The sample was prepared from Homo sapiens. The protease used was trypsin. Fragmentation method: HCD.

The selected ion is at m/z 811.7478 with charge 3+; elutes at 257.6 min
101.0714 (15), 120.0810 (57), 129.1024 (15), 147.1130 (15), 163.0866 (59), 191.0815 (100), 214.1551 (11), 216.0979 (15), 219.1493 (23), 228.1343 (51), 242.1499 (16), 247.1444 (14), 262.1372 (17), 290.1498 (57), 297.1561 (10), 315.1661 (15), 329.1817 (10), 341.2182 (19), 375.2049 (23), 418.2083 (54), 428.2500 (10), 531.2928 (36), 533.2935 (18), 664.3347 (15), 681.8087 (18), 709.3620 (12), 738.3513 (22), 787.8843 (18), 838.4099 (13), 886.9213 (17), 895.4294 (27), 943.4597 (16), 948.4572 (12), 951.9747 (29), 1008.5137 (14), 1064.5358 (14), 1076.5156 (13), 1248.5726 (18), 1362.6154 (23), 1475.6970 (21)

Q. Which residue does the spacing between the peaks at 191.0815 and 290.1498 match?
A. Gap 99.0683: valine (V), residue mass 99.0684.

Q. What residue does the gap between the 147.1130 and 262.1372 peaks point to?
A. The distance between the peaks is 115.0242, which fits the residue mass of aspartate (D), 115.0269.

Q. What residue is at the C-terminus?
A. Residue: lysine (K).

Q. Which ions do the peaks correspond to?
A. 147.1130 = y1 +K; 262.1372 = y2 +D; 533.2935 = y5 +SAL; 664.3347 = y6 +M; 948.4572 = y8 +HF; 1076.5156 = y9 +Q; 1248.5726 = y11 +GD; 1362.6154 = y12 +N; 681.8087 = y12^2; 1475.6970 = y13 +L; 738.3513 = y13^2; 787.8843 = y14^2 +V; 838.4099 = y15^2 +T; 895.4294 = y16^2 +N; 951.9747 = y17^2 +I; 1008.5137 = y18^2 +L; 191.0815 = b1 +(carb)-F; 290.1498 = b2 +V; 418.2083 = b3 +Q; 531.2928 = b4 +L; 129.1024 = y1-H2O; 428.2500 = y4-H2O; 886.9213 = y16-NH3^2; 943.4597 = y17-NH3^2; 163.0866 = a1; 214.1551 = int. QL-CO; 216.0979 = int. NT; 228.1343 = int. VQ; 242.1499 = int. QL; 297.1561 = int. NTV-H2O; 315.1661 = int. NTV; 329.1817 = int. INT; 341.2182 = int. VQL; 101.0714 = imm Q; 120.0810 = imm F

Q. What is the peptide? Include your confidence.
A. (carb)-FVQLINTVLNGDQHFMSALDK
Probability: 0.99
Other candidates: -